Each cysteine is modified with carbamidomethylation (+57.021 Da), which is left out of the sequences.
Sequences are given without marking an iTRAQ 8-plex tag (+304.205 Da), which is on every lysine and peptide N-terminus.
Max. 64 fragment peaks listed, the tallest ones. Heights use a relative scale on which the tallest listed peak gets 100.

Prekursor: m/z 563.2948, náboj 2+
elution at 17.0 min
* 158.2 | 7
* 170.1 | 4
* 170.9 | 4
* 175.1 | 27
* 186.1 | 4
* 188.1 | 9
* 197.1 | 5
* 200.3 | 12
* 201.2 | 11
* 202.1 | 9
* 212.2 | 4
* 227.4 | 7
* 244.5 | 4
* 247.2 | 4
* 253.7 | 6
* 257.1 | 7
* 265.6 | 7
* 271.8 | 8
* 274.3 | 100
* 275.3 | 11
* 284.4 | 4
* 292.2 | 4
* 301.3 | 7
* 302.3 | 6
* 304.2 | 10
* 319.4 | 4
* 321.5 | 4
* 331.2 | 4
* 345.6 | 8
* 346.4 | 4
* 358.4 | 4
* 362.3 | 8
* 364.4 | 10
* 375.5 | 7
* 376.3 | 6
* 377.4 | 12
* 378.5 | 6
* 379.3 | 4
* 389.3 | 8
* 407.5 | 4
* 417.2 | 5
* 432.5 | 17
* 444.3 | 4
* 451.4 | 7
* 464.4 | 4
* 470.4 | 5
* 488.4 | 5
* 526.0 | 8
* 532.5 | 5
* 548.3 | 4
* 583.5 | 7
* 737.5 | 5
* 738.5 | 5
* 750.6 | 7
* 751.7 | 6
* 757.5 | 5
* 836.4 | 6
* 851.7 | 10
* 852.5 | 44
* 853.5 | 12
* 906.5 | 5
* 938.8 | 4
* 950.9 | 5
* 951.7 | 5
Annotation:
158.2: y1-NH3
175.1: y1
274.3: y2
362.3: b1
389.3: y3
737.5: b4
852.5: b5
853.5: b5 13C
Suggested sequence: GPYDDVR, 75%
Neutral mass: 1124.575 Da

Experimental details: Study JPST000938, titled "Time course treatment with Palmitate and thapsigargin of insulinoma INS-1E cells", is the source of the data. The sample material stems from Rattus rattus. Recorded for this sample: material: INS-1E insulinoma cells; strain: INS-1E. The proteins had been digested by trypsin. How were the spectra acquired? On LTQ Orbitrap Velos, using CID. MS2 resolution: low (0.5 m/z tolerance).